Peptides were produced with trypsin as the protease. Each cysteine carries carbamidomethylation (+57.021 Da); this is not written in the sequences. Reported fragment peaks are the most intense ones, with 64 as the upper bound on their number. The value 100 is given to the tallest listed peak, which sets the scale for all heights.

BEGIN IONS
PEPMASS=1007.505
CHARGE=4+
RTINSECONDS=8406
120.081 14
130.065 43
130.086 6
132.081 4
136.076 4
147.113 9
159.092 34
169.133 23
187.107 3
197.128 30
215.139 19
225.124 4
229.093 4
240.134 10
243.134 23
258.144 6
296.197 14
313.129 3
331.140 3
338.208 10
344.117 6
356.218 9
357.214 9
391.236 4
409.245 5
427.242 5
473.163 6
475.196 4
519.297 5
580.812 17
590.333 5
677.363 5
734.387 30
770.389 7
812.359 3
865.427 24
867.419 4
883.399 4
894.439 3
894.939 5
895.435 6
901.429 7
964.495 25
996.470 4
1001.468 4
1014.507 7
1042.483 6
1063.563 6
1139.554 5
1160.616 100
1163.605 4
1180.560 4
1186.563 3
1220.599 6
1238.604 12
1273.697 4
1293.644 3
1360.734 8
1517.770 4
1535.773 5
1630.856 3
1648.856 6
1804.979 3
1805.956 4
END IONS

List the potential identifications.
ELLASEDFHPVPSIIGVNNDEFGWSIPVVMGSAQMIK (prob. 0.99)

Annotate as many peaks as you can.
y11: 1160.616
imm. W: 159.092
y7: 734.387
PV internal: 197.128
y9: 964.495
y8: 865.427
PV-CO internal: 169.133
b2: 243.134
a2: 215.139
y11(2+): 580.812
imm. F: 120.081
PVV internal: 296.197
b11: 1238.604
b3-H2O: 338.208
y1: 147.113
b3: 356.218
y13: 1360.734
b11-H2O: 1220.599
y10: 1063.563
NNDE internal: 473.163
b15: 1648.856
b9: 1042.483
y1-NH3: 130.086
NND internal: 344.117
y5: 590.333
y4: 519.297
b14: 1535.773
y6: 677.363
b4-H2O: 409.245
b14-H2O: 1517.770
b2-H2O: 225.124
y12: 1273.697
y3: 391.236
NN internal: 229.093
GWS internal: 331.140
GWS-H2O internal: 313.129
b15-H2O: 1630.856

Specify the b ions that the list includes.
b2, b3, b9, b11, b14 and b15.

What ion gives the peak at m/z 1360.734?
The ion observed at m/z 1360.734 is y13. It represents the last 13 residues (SIPVVMGSAQMIK), charge 1+.